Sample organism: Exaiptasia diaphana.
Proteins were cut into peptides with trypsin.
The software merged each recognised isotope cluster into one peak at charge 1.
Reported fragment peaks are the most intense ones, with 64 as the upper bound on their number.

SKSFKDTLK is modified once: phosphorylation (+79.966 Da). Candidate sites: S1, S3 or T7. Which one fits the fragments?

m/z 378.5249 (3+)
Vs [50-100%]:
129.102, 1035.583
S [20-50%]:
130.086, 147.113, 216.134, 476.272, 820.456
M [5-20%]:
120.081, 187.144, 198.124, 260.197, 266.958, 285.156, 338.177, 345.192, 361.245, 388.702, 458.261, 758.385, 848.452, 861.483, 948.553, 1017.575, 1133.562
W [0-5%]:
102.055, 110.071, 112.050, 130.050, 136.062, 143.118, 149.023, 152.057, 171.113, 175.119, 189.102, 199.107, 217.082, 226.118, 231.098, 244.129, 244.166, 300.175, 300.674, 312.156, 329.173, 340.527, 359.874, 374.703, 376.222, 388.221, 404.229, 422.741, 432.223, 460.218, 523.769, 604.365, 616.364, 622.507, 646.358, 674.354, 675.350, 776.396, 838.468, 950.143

Placement on S3 fits b2 at 216.134 and y8²⁺ at 523.769; placement on S1 does not. Localization to S3 is in line with y3 at 361.245, y4 at 476.272 and y5 at 604.365; localization to T7 is not. The site is S3, that is, SKS[Phospho]FKDTLK.

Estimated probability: 90%
Competing matches: S[Phospho]KSFKDTLK, probability 5%
Explained peaks (best match): 129.102 y1-H2O; 147.113 y1; 476.272 y4; 130.086 y1-NH3; 216.134 b2; 820.456 y7-H3PO4; 948.553 y8-H3PO4; 285.156 b3-H3PO4; 361.245 y3; 198.124 b2-H2O; 1133.562 p; 260.197 y2; 338.177 b6-H3PO4²⁺; 120.081 immonium F; 458.261 y4-H2O; 388.702 b7-H3PO4²⁺; 432.223 b4-H3PO4; 675.350 b6-H3PO4; 244.129 internal-KD; 776.396 b7-H3PO4; 217.082 internal-DT; 604.365 y5; 376.222 y6²⁺; 523.769 y8²⁺; 199.107 b2-NH3